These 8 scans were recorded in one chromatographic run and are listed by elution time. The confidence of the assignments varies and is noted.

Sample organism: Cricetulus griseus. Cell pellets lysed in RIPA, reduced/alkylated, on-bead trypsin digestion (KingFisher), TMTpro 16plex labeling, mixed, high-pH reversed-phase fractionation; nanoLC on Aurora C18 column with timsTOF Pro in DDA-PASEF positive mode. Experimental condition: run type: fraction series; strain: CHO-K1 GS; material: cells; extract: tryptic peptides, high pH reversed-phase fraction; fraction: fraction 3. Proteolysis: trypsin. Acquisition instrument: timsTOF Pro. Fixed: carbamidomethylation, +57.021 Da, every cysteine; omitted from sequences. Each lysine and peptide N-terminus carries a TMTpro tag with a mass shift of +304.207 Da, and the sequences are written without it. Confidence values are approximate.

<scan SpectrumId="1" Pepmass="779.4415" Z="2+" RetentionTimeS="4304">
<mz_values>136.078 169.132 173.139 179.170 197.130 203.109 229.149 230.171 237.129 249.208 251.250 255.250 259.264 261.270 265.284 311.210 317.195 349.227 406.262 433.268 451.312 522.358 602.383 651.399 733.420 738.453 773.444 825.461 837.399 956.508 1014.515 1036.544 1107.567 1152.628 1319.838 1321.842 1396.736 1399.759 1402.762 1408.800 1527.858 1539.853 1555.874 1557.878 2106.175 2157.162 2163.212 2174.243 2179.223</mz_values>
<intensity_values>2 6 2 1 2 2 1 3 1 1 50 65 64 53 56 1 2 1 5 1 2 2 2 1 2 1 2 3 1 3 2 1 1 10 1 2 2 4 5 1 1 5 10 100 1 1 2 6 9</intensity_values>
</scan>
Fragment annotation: 451.312 is y(1)+, 522.358 is y(2)+, 651.399 is y(3)+, 825.461 is y(5)+, 956.508 is y(6)+, 1152.628 is y(8)+, 406.262 is b(1)+, 602.383 is b(3)+, 733.420 is b(4)+, 1036.544 is b(7)+, 1107.567 is b(8)+, 1557.878 is precursor+
Likeliest peptide: TPVMSSEAK (strong, 90%)

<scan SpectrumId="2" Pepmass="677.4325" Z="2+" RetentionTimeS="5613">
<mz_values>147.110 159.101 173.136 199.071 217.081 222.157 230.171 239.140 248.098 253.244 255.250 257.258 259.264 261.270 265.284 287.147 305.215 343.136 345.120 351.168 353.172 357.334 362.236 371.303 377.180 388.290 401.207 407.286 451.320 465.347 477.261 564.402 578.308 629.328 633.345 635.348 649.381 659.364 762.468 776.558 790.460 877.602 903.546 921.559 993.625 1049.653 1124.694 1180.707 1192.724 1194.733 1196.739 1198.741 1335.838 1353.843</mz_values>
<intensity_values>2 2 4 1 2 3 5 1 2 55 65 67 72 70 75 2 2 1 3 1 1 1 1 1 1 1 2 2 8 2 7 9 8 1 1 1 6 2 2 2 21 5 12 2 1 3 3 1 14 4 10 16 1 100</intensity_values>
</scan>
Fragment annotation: 451.320 is y(1)+, 564.402 is y(2)+, 776.558 is y(4)+, 877.602 is y(5)+, 362.236 is b(1)+, 477.261 is b(2)+, 578.308 is b(3)+, 790.460 is b(5)+, 903.546 is b(6)+, 659.364 is b(4)-H2O+, 762.468 is a(5)+, 305.215 is intact tag
Likeliest peptide: GDTVLLK (strong, 90%)

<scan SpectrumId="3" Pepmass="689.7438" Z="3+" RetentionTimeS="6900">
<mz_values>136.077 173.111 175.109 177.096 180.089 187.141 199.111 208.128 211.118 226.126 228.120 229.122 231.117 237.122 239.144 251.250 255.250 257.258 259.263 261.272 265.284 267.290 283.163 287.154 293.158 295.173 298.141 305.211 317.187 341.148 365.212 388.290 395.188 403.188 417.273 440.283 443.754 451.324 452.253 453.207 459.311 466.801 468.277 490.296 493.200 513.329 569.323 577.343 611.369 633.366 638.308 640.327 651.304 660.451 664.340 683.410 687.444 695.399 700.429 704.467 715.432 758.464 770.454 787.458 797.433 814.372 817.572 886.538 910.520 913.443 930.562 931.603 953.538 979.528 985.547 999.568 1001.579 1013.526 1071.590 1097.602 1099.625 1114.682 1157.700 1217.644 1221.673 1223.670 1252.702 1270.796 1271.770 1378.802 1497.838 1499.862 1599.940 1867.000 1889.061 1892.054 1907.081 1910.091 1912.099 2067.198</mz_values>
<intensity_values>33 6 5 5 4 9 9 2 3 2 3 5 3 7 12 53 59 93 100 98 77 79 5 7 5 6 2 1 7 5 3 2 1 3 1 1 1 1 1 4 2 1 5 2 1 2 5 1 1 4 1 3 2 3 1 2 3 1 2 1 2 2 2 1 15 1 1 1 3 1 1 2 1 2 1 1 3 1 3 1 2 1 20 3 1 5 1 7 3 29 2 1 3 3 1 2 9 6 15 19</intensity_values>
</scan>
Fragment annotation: 704.467 is y(3)+, 817.572 is y(4)+, 931.603 is y(5)+, 1157.700 is y(7)+, 1270.796 is y(8)+, 1599.940 is y(11)+, 468.277 is b(1)+, 569.323 is b(2)+, 797.433 is b(4)+, 910.520 is b(5)+, 687.444 is y(3)-NH3+, 440.283 is a(1)+, 2067.198 is precursor+, 136.077 is imm. Y
Likeliest peptide: YTIDIPENLKPR (strong, 90%)

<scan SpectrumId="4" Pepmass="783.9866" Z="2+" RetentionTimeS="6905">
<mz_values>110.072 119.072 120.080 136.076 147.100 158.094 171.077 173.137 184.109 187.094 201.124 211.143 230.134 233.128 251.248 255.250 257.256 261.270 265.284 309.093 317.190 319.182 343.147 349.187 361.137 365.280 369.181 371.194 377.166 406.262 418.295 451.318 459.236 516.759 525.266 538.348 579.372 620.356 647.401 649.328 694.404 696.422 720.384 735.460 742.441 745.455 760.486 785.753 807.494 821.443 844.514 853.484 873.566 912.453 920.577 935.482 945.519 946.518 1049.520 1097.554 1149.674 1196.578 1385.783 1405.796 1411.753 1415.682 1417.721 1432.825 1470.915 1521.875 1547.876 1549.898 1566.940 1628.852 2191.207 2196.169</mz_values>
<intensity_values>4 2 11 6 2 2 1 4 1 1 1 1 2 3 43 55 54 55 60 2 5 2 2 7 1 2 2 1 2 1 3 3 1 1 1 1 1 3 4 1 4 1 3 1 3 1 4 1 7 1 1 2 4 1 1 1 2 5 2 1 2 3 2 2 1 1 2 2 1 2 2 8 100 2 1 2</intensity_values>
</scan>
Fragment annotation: 451.318 is y(1)+, 694.404 is y(3)+, 807.494 is y(4)+, 920.577 is y(5)+, 1149.674 is y(7)+, 418.295 is b(1)+, 647.401 is b(3)+, 760.486 is b(4)+, 873.566 is b(5)+
Likeliest peptide: LTQLINEK (strong, 90%)

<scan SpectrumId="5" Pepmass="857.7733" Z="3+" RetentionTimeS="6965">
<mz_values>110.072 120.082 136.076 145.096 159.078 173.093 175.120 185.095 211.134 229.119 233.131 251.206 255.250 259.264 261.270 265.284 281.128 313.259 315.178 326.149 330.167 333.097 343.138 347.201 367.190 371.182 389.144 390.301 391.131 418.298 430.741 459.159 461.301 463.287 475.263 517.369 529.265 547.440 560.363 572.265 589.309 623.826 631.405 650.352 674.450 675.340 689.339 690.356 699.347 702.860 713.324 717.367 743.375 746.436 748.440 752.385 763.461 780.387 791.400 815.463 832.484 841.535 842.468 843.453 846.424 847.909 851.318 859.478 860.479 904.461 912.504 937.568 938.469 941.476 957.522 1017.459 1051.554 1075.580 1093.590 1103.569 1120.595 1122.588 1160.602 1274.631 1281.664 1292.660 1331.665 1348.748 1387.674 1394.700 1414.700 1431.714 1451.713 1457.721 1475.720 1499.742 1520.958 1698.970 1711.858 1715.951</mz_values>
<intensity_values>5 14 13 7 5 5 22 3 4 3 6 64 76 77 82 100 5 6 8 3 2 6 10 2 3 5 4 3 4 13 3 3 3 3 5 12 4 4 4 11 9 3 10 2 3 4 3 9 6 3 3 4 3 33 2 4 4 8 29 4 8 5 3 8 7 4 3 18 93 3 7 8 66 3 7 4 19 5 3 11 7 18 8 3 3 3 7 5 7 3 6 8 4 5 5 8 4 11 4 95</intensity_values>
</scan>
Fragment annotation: 175.120 is y(1)+, 347.201 is y(3)+, 475.263 is y(5)+, 589.309 is y(6)+, 690.356 is y(7)+, 791.400 is y(8)+, 938.469 is y(9)+, 1051.554 is y(10)+, 1122.588 is y(11)+, 1394.700 is y(14)+, 1451.713 is y(15)+, 1711.858 is y(17)+, 418.298 is b(1)+, 517.369 is b(2)+, 631.405 is b(3)+, 746.436 is b(4)+, 860.479 is b(5)+, 957.522 is b(6)+, 1120.595 is b(7)+, 689.339 is y(14)-NH3++, 717.367 is y(15)-H2O++, 847.909 is y(17)-NH3++, 842.468 is b(5)-H2O+, 843.453 is b(5)-NH3+, 1103.569 is b(7)-NH3+, 1160.602 is b(8)-NH3+, 1274.631 is b(9)-NH3+, 1331.665 is b(10)-NH3+, 1431.714 is b(11)-H2O+, 390.301 is a(1)+, 832.484 is a(5)+, 120.082 is imm. F, 136.076 is imm. Y
Likeliest peptide: IVNDNPYGNGTAIFTTNGATAR (very strong, 99%)

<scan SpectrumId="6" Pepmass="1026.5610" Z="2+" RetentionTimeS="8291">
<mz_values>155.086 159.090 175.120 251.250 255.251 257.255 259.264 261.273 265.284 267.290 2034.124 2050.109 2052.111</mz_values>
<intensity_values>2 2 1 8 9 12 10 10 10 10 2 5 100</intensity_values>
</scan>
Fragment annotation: 175.120 is y(1)+, 2052.111 is precursor+
Likeliest peptide: LSQEVVLDIGCPYVR (weak, 60%)

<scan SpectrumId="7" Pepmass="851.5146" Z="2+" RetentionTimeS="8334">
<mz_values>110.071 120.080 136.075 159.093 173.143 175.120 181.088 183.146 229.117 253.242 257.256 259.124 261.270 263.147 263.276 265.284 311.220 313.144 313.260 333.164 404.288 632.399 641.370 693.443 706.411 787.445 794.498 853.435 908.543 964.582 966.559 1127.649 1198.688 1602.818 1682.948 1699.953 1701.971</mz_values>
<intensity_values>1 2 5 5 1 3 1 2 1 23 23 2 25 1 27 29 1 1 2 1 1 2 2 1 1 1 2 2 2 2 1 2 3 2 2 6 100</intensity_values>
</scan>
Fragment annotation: 693.443 is y(3)+, 794.498 is y(4)+, 404.288 is b(1)+, 632.399 is b(3)+, 908.543 is b(5)+, 641.370 is y(8)-NH3++, 136.075 is imm. Y
Likeliest peptide: VEVYLTELK (strong, 90%)

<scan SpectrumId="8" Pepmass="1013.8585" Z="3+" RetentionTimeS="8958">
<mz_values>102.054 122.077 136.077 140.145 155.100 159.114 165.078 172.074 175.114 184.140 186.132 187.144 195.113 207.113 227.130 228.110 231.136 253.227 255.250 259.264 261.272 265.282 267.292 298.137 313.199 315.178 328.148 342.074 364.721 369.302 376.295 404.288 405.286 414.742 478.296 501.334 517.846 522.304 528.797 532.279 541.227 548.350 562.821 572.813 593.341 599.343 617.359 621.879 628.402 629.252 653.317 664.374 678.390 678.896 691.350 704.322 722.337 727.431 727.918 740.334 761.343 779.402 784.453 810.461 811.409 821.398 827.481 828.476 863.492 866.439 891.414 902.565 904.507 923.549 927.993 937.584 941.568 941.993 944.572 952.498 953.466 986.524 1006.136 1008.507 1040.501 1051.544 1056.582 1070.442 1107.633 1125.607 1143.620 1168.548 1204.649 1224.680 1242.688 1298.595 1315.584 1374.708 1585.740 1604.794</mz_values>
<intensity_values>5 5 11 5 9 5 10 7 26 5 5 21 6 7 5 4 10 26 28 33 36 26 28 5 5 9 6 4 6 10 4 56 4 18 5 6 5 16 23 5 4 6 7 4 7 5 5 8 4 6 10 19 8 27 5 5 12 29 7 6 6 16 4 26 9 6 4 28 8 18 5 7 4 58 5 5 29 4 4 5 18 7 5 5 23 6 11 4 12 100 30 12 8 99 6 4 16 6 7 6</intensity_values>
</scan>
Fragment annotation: 522.304 is y(4)+, 593.341 is y(5)+, 664.374 is y(6)+, 779.402 is y(7)+, 866.439 is y(8)+, 953.466 is y(9)+, 1040.501 is y(10)+, 1168.548 is y(11)+, 1315.584 is y(12)+, 1585.740 is y(15)+, 404.288 is b(1)+, 501.334 is b(2)+, 727.431 is b(4)+, 828.476 is b(5)+, 941.568 is b(6)+, 1056.582 is b(7)+, 1143.620 is b(8)+, 1242.688 is b(9)+, 810.461 is b(5)-H2O+, 923.549 is b(6)-H2O+, 1125.607 is b(8)-H2O+, 1224.680 is b(9)-H2O+, 195.113 is internal PP, 328.148 is internal PET, 653.317 is internal PPETID, 102.054 is imm. E, 136.077 is imm. Y
Likeliest peptide: VPPETIDSVIVGNVM[Oxidation]QSSSDAAYLAR (very strong, 99%)